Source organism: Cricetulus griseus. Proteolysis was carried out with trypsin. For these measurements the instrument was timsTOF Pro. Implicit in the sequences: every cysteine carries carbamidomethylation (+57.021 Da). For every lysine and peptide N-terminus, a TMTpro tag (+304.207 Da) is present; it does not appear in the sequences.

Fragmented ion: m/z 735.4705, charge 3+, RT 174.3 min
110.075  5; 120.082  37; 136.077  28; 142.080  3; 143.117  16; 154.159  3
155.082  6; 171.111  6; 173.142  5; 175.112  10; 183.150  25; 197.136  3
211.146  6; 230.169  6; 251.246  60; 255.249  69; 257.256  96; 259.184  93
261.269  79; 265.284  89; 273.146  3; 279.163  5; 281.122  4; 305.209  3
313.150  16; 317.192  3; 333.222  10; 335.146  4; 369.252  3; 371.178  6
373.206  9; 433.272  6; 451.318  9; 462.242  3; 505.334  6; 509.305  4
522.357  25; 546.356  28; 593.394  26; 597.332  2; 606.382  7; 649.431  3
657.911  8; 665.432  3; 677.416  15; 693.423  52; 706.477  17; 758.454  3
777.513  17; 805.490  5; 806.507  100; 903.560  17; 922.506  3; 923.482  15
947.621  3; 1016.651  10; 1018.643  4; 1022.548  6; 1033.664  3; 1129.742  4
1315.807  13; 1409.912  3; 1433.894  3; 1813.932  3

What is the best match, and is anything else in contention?
QIFIPILQGLALAAK, probability 99%

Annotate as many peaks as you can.
- 451.318: y1
- 522.357: y2
- 593.394: y3
- 706.477: y4
- 777.513: y5
- 947.621: y7
- 433.272: b1
- 546.356: b2
- 693.423: b3
- 806.507: b4
- 903.560: b5
- 1016.651: b6
- 505.334: y2-17
- 665.432: a3
- 369.252: LALA internal
- 509.305: PILQG internal
- 120.082: F immonium